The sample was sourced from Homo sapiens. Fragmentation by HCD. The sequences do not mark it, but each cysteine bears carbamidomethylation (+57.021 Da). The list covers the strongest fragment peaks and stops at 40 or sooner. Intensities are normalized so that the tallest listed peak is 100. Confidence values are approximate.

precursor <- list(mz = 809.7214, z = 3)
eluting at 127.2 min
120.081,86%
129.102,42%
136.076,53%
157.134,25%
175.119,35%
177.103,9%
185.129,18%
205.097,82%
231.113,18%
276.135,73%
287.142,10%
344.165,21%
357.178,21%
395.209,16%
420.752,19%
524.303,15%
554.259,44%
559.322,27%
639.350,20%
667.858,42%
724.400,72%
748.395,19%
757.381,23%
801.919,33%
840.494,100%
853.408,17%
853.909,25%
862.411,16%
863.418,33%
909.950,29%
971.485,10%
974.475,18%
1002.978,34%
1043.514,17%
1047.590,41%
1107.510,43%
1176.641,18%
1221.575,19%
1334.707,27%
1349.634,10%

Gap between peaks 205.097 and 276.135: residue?
For a gap of 71.038, the match is alanine (A), with residue mass 71.037.

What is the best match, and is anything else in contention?
FGAFGEIENIELPM(ox)DTKTNER, probability 99%

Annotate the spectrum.
immonium F	120.081
b2	205.097
b3	276.135
y9^2	554.259
y9	1107.510
y1	175.119
y17^2	1002.978
y7	863.418
y15^2	909.950
y14^2+i	853.909
internal-IEN	357.178
y6	748.395
y16^2	974.475
y9-CH4SO	1043.514
y14^2	853.408
y11	1349.634
a2	177.103

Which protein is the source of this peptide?
Heterogeneous nuclear ribonucleoprotein D-like (HNRNPDL, O14979), residues 253 to 273.

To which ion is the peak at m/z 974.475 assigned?
m/z 974.475 = y16^2; the last 16 residues (EIENIELPMDTKTNER), charge 2+.

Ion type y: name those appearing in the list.
y1, y6, y7, y9, y11, y14, y15, y16 and y17.

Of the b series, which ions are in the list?
b2 and b3.